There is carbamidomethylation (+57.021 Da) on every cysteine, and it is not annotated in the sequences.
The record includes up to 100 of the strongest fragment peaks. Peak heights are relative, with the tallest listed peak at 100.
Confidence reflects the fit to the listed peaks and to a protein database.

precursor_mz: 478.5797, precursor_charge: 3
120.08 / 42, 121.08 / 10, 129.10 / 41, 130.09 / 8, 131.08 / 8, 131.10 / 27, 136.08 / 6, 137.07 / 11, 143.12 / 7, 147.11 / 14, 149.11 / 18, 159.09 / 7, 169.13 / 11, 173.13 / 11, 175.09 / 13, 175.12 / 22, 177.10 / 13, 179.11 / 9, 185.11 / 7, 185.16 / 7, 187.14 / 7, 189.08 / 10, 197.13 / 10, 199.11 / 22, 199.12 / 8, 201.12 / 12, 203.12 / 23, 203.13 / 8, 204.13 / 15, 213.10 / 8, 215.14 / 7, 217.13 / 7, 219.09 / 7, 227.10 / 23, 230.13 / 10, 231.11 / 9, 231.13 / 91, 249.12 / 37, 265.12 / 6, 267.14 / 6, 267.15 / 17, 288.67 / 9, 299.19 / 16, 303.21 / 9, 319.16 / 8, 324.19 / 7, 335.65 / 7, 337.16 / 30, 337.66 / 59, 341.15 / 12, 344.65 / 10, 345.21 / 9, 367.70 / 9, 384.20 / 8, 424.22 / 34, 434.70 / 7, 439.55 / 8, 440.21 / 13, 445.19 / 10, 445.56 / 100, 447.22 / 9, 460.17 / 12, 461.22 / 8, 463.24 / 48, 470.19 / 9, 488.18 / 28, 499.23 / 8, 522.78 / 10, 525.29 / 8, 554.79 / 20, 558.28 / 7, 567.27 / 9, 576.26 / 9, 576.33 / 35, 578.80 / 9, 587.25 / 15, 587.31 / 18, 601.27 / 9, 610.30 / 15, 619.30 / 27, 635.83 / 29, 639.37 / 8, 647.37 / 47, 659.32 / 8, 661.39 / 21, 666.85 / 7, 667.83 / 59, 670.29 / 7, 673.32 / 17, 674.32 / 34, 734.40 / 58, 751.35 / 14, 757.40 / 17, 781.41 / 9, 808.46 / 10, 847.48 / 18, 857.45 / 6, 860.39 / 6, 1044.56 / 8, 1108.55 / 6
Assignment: VPENM[+15.9949]LSAICKR
Reliability: near certain
Mods: oxidation on M5
Formula: C59H104N18O19S2
Error: +0.4 ppm
Intensity explained: 39%
Protein: Mitogen-activated protein kinase kinase 1 (MKK1, Q94A06)
Location: 161-172
Taxon: Arabidopsis thaliana
Precursor neutral mass: 1432.717 Da
Residues whose order the peaks leave open: none
Assigned peaks:
a2 169.13
y1 175.12
b2 197.13
y4^2+ 288.67
y2 303.21
y5^2+ 324.19
PEN internal 341.15
y6^2+ 367.70
b4 440.21
y11^3+ 445.56
y3 463.24
PENM[+15.9949] internal 488.18
y9-64^2+ 522.78
y9^2+ 554.79
y4 576.33
b5 587.25
y10-64^2+ 587.31
PENM[+15.9949]L internal 601.27
y10-18^2+ 610.30
y10^2+ 619.30
y11-64^2+ 635.83
y5 647.37
y11-17^2+ 659.32
y11^2+ 667.83
y6 734.40
y7 847.48
y9-64 1044.56
y9 1108.55

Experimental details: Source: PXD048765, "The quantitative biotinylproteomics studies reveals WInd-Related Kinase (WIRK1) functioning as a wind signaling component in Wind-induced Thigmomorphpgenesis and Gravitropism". This one is from Arabidopsis thaliana. Sample details: material: aerial parts; treatment: wind 4 m/s for 5 min; genotype: MKK1-TurboID transgenic. The mass spectrometer was Orbitrap Fusion Lumos.